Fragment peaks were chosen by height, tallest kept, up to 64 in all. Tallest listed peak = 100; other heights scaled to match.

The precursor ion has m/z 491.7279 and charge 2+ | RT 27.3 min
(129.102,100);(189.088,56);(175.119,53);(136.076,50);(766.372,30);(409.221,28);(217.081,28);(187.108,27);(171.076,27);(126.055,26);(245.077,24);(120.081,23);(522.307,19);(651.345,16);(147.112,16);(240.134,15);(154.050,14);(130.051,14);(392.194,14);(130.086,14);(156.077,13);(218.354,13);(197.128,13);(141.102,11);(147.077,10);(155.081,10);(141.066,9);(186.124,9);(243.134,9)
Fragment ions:
m/z 175.119: y1 +R
m/z 409.221: y3 +YA
m/z 522.307: y4 +L
m/z 651.345: y5 +E
m/z 766.372: y6 +D
m/z 217.081: b2 +SE
m/z 392.194: y3-NH3
m/z 189.088: a2
m/z 243.134: internal EL
m/z 245.077: internal ED
m/z 136.076: imm. Y
Sequence: SEDELYAR (99%)
Molecular formula: C41H63N11O17; Monoisotopic mass: 981.4403 Da; Matched intensity: 47%; Bond coverage: 5 of 7; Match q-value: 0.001; Residues the ladder does not order: S1-E2, Y6-A7

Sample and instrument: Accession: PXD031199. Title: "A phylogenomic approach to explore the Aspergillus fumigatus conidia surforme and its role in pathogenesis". Trypsin shaving of 1e9 conidia for 5 min at 37 C, filtered, acidified, dried; nanoLC (C18, 90 min gradient) on Q Exactive HF, Top15 DDA, positive mode. Experimental condition: material: conidial surface peptides (trypsin shaving); medium: potato dextrose agar. The digesting enzyme was trypsin. Tandem mass spectra were obtained on Q Exactive HF.